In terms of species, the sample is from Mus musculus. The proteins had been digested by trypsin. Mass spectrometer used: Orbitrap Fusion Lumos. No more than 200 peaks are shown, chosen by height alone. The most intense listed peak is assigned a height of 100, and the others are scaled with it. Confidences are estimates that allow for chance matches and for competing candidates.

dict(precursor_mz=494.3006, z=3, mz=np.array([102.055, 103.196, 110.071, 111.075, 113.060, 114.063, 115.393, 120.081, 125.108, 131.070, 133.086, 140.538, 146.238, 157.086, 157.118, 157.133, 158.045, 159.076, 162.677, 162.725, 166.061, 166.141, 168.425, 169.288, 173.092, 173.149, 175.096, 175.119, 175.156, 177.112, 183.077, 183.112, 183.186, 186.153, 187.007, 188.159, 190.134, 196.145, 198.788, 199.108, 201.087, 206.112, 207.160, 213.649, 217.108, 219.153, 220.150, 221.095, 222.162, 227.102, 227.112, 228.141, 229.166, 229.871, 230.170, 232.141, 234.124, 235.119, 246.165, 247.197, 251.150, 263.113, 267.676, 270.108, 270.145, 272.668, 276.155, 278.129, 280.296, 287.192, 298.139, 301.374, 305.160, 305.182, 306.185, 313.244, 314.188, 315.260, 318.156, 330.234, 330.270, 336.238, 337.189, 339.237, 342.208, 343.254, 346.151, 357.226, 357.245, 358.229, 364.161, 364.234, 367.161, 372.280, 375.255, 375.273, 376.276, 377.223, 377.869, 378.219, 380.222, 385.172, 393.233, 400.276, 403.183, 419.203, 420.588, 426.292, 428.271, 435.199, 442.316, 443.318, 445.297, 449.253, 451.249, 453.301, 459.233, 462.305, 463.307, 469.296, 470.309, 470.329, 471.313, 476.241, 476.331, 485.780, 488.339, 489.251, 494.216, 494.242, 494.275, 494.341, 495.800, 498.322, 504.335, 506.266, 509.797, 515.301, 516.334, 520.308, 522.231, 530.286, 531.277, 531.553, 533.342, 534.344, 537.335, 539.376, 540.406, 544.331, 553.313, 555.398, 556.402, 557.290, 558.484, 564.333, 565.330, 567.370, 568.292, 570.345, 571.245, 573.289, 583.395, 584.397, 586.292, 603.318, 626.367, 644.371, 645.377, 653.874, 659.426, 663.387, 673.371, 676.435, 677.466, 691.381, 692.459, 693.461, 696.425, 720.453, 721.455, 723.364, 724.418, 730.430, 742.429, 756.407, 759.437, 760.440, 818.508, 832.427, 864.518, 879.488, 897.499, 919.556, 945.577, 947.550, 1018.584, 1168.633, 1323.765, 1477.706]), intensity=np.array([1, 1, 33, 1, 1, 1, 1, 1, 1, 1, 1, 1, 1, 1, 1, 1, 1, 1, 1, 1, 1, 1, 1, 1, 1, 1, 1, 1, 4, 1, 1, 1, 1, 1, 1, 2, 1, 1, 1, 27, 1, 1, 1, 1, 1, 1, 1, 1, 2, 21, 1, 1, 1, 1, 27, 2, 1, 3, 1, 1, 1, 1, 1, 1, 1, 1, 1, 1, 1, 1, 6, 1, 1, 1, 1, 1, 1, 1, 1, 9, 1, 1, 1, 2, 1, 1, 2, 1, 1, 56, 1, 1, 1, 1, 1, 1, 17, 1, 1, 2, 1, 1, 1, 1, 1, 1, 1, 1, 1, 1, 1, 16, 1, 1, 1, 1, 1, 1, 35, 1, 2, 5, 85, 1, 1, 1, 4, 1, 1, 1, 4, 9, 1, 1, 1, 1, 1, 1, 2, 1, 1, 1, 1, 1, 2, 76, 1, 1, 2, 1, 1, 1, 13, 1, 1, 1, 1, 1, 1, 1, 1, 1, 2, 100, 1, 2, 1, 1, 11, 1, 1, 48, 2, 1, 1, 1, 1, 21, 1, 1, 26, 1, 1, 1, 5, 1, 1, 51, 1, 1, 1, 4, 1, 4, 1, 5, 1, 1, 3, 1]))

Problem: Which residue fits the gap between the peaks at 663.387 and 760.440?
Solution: gap=97.053; residue=proline (P); residue mass=97.053

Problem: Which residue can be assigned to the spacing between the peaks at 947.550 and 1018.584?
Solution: Taking the difference yields 71.034, in agreement with alanine (A), residue mass 71.037.

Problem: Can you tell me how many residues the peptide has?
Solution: The peptide has 9 residues.

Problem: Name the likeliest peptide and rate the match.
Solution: [TMT6plex]-QILHPEASK[TMT6plex] - 99%

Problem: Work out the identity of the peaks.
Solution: 102.055 = E immonium, 110.071 = H immonium, 111.075 = H immonium M+1, 159.076 = internal-AS, 173.092 = internal-EA-CO, 183.077 = internal-EA-H2O, 199.108 = internal-PE-CO, 201.087 = internal-EA, 227.102 = internal-PE, 230.170 = intact tag, 235.119 = internal-HP, 251.150 = internal-LH, 267.676 = y3++, 298.139 = internal-PEA, 330.234 = a1+, 346.151 = internal-HPE-H2O, 358.229 = b1+, 364.161 = internal-HPE, 364.234 = internal-ILH, 376.276 = y1+, 385.172 = internal-PEAS, 435.199 = internal-HPEA, 443.318 = a2+, 445.297 = y2-H2O+, 449.253 = y6++, 453.301 = b2-H2O+, 463.307 = y2+, 471.313 = b2+, 509.797 = b7++, 516.334 = y3-H2O+, 534.344 = y3+, 553.313 = b8++, 556.402 = a3+, 567.370 = b3-NH3+, 584.397 = b3+, 645.377 = y4-H2O+, 663.387 = y4+, 693.461 = a4+, 721.455 = b4+, 742.429 = y5-H2O+, 760.440 = y5+, 818.508 = b5+, 879.488 = y6-H2O+, 897.499 = y6+, 919.556 = a6+, 947.550 = b6+, 1018.584 = b7+

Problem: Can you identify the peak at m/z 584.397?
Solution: That's b3+ at m/z 584.397, in other words the first 3 residues (QIL), charge 1+.

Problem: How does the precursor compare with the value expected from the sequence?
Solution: A theoretical m/z of 494.3011 puts the error at -1.0 ppm.

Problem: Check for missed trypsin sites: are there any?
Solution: Zero missed sites.